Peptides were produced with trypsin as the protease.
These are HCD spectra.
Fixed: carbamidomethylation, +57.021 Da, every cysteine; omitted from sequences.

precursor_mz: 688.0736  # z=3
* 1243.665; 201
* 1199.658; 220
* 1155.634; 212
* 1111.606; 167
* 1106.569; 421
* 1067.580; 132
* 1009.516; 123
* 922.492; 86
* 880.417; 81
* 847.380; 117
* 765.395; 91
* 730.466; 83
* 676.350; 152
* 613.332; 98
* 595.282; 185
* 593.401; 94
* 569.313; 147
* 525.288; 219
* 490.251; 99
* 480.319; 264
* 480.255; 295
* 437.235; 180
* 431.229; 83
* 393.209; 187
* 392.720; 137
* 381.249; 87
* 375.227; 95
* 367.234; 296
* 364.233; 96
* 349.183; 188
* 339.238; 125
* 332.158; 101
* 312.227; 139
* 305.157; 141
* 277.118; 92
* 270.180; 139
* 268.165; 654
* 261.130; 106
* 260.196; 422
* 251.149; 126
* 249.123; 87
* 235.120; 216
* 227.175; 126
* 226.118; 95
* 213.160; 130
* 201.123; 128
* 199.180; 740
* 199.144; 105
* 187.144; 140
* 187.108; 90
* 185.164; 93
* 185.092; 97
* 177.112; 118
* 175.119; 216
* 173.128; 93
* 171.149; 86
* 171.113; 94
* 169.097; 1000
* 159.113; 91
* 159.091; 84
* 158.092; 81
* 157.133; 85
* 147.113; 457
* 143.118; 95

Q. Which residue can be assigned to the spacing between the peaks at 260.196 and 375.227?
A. It works out to 115.031, which fits aspartate (D) (residue mass 115.027).

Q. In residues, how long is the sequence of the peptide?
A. Residue count: 19.

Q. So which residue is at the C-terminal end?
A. Lysine (K).

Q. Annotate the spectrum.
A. 147.113 y1 | 260.196 y2 | 375.227 y3 | 490.251 y4 | 676.350 y6 | 922.492 y8 | 1009.516 y9 | 1106.569 y10 | 227.175 b2 | 593.401 b6 | 199.180 a2 | 268.165 internal-PAV | 270.180 internal-AVV | 312.227 internal-VVL | 332.158 internal-PSF | 364.233 internal-LLH | 367.234 internal-PAVV | 381.249 internal-IPAV | 431.229 internal-PSFV | 480.319 internal-PAVVL

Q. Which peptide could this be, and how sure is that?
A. LIPAVVLLHPSFVSVDDIK, probable, 90%

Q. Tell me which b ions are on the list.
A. b2 and b6.

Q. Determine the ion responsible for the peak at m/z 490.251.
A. Ion: y4. m/z: 490.251. Corresponds to the last 4 residues (DDIK), charge 1+.